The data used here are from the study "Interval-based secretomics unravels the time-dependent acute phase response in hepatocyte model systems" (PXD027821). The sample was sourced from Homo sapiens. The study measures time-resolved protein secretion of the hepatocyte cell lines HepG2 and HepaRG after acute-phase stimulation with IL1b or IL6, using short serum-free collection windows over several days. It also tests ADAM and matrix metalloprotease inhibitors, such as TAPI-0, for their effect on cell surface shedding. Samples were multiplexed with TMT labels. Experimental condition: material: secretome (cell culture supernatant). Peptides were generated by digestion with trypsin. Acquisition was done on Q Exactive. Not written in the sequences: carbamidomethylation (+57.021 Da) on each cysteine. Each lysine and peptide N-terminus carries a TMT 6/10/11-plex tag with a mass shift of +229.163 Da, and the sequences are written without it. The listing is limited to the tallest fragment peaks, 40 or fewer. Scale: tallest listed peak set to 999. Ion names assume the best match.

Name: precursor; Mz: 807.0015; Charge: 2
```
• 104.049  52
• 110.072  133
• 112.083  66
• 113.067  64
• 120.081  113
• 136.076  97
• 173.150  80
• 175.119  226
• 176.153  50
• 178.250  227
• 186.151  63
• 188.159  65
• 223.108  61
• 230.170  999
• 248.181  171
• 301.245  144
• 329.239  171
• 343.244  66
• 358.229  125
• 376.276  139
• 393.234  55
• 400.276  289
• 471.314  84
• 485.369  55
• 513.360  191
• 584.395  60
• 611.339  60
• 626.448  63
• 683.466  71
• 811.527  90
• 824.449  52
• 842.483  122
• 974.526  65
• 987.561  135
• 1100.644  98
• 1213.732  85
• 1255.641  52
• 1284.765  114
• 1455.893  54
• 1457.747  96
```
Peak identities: 175.119 (y1 +R), 987.561 (y11), 1100.644 (y12 +I), 1213.732 (y13 +I), 1284.765 (y14 +A), 329.239 (b1 +V), 400.276 (b2 +A), 513.360 (b3 +I), 626.448 (b4 +I), 683.466 (b5 +G), 811.527 (b7 +AG), 393.234 (y8-NH3^2+), 301.245 (a1), 485.369 (a3), 230.170 (cleaved tag)
Top candidate: VAIIGAGVSGLASIR
Match confidence: firm
Other candidates: none
Precursor error: +0.6 ppm